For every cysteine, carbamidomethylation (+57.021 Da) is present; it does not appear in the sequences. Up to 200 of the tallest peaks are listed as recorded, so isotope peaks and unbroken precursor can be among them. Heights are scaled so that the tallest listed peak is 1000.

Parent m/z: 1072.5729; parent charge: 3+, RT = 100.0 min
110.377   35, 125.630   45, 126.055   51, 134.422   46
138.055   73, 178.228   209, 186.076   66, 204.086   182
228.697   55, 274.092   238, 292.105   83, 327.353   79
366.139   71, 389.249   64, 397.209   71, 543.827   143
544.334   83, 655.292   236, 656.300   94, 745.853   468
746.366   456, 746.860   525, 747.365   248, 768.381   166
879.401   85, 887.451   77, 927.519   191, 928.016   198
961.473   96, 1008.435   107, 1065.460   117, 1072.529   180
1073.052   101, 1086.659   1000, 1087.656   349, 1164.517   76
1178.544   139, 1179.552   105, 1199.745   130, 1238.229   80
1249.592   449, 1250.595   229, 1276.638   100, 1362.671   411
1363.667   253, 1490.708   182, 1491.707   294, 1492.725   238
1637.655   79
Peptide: (pyro)-QLHTTWEEGLALPLGEEELPTATLTLTLR
Conf.: high, 90%
Competing matches: none
Precursor error: +6.4 ppm; Bonds covered: 9 of 28; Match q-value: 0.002; Protein match: Synaptotagmin-13 (Syt13, Q9EQT6); Species: Mus musculus; Neutral mass: 3214.697 Da; Residues the ladder does not order: Q1-E7, P13-E18, P20-L26, T27-R29
Labelled peaks: y3 at 389.249, y10 at 1086.659, y10(2+) at 543.827, y11 at 1199.745, y17(2+) at 927.519, b7 at 879.401, b8 at 1008.435, b9 at 1065.460, b10 at 1178.544, b11 at 1249.592, b12 at 1362.671, internal PLGE at 397.209, internal PLGEEE at 655.292, y10(2+)+i at 544.334, internal PLGEEE+i at 656.300, y17(2+)+i at 928.016, y10+i at 1087.656, b10+i at 1179.552, b11+i at 1250.595, b12+i at 1363.667

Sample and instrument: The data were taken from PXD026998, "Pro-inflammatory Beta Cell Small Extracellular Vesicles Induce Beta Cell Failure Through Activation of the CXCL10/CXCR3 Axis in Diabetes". The sample analysed here came from Mus musculus. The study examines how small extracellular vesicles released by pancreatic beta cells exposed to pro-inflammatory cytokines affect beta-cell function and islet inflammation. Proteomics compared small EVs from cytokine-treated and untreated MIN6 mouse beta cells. Recorded for this sample: strain: MIN6; material: small extracellular vesicles from beta cells. The protease used was trypsin. The instrument in this experiment was Orbitrap Fusion Lumos; ions were fragmented by HCD.